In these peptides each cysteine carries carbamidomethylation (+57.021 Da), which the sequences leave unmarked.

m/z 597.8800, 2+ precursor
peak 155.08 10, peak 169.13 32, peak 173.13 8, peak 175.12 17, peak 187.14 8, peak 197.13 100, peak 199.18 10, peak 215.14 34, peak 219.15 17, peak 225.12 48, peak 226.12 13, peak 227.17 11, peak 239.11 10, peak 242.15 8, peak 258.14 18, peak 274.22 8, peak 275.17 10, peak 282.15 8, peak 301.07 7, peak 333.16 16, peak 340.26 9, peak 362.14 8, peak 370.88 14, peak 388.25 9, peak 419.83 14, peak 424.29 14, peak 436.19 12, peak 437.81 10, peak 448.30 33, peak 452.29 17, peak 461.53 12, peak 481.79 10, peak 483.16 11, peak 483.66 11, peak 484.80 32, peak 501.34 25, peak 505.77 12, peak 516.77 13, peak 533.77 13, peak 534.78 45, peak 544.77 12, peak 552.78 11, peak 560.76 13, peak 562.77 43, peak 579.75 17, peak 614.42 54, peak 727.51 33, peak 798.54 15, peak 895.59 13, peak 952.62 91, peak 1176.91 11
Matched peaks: 275.17 is y2, 388.25 is y3, 501.34 is y4, 614.42 is y5, 727.51 is y6, 798.54 is y7, 895.59 is y8, 448.30 is y8^2, 952.62 is y9, 258.14 is y2-NH3, 225.12 is b2-H2O, 282.15 is b3-H2O, 215.14 is a2, 226.12 is int(GPA), 340.26 is int(LLL)
Best hit: (ac)-SLGPALLLLQK
Reliability: 90%
Chemical formula: C56H99N13O15 | Precursor error: +5.9 ppm | Bond coverage: 8 of 10 | Protein: Matrix metalloproteinase-9 (MMP9, P14780) | Order not fixed by the main ion series: S1-L2, Q10-K11

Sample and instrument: Origin (species): Homo sapiens. Sample conditions: material: monocyte culture supernatant (secretome); method: SDS-PAGE in-gel digest, nanoLC-MS/MS Q Exactive HCD, label-free. The digest was prepared with trypsin. Method used for fragmentation: HCD.